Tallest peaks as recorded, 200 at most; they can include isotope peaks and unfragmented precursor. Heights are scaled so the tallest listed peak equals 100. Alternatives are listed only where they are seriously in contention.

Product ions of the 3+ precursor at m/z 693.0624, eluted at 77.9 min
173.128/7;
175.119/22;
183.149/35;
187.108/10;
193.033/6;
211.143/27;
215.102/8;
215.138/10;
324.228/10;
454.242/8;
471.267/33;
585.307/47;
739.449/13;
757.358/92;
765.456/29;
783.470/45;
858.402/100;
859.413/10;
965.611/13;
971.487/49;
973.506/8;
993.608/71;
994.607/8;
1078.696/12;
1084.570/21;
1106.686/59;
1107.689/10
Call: LRELGLTPILLTGDNPGAAR (fairly confident)
Modified residues: none
Chemical formula: C91H157N27O28
Calculated mass: 2076.1691 Da
Precursor mass error: -1.8 ppm
Protein match: Cation-transporting P-type ATPase B (F6W70_17550, A0AAD3X007)
Location: 576-595
Measured neutral mass: 2076.165 Da
Stretches of unproven order: L1-T7, P8-I9, G13-D14, P16-A19
Peak annotations:
175.119  y1
183.149  internal PI-CO
211.143  internal PI
215.138  internal LT
324.228  internal PIL
454.242  y5-NH3
471.267  y5
585.307  y6
757.358  y8
765.456  b7-H2O
783.470  b7
858.402  y9
965.611  a9
971.487  y10
993.608  b9
994.607  b9+i
1078.696  a10
1084.570  y11
1106.686  b10
1107.689  b10+i

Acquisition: Material from Microbacterium sp. was analysed. Recorded for this sample: strain: HG3. Proteins were proteolysed with trypsin. Acquisition was done on Q Exactive HF.